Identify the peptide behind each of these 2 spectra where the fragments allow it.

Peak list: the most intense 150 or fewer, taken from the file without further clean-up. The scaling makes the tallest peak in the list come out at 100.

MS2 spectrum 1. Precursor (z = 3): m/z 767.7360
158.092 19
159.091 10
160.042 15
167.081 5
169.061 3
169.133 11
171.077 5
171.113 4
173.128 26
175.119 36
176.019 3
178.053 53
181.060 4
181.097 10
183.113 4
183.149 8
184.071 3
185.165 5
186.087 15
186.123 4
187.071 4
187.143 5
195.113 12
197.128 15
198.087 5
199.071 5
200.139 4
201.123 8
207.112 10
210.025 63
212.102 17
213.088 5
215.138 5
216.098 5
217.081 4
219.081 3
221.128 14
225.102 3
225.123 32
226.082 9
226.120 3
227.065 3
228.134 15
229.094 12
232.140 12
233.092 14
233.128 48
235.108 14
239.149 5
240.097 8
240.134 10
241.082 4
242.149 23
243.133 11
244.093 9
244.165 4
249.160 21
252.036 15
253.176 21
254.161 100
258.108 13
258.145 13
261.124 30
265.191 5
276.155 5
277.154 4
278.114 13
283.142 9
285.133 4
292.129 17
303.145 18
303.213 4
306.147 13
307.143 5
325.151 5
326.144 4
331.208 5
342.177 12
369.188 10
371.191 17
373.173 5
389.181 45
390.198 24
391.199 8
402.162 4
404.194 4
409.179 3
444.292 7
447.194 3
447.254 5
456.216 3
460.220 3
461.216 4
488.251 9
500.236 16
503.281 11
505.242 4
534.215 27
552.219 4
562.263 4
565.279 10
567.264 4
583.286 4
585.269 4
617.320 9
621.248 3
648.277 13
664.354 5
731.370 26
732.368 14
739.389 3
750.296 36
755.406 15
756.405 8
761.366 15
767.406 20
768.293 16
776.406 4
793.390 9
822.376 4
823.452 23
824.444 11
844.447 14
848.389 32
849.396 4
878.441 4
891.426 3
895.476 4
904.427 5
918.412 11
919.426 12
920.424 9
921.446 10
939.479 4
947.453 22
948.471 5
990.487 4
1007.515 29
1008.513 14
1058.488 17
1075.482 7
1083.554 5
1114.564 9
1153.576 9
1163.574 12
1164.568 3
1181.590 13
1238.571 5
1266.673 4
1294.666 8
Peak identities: 276.155: y(2)+ +EK | 390.198: y(3)+ +N | 503.281: y(4)+ +L | 617.320: y(5)+ +N | 731.370: y(6)+ +N | 844.447: y(7)+ +I | 1007.515: y(8)+ +Y | 243.133: b(2)+ +[Acetyl]-SI | 371.191: b(3)+ +Q | 500.236: b(4)+ +E | 755.406: b(6)+ +VR | 1181.590: b(10)+ | 1294.666: b(11)+ +I | 258.145: y(2)-H2O+ | 373.173: y(3)-NH3+ | 990.487: y(8)-NH3+ | 225.123: b(2)-H2O+ | 1163.574: b(10)-H2O+ | 215.138: a(2)+ | 1266.673: a(11)+ | 391.199: y(3)+ 13C | 732.368: y(6)+ 13C | 756.405: b(6)+ 13C | 1008.513: y(8)+ 13C | 1164.568: b(10)-H2O+ 13C
Matches:
1. [Acetyl]-SIQEVRPNNTIYINNLNEK (99%)
Backbone bonds with an ion: 12 of 18

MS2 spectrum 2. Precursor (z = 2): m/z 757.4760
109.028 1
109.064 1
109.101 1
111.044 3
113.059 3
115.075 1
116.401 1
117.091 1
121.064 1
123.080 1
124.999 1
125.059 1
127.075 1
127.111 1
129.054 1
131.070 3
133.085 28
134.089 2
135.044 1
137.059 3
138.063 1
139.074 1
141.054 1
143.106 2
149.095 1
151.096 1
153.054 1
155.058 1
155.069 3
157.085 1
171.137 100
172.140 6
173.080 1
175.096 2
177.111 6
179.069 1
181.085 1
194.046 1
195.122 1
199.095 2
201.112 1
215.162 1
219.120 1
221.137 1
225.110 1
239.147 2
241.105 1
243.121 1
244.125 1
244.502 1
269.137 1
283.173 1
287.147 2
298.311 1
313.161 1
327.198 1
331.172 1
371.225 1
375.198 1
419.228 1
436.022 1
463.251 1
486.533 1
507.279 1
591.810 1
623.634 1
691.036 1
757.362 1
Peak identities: none
Matches: unknown

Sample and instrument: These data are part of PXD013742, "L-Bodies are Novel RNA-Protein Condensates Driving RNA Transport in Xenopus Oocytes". This sample is of Xenopus laevis origin. Conditions of this sample: material: oocyte lysate, cross-linked, size-exclusion void-volume fractions; time: stage II oocyte. Digested with trypsin. Spectrometer: Q Exactive.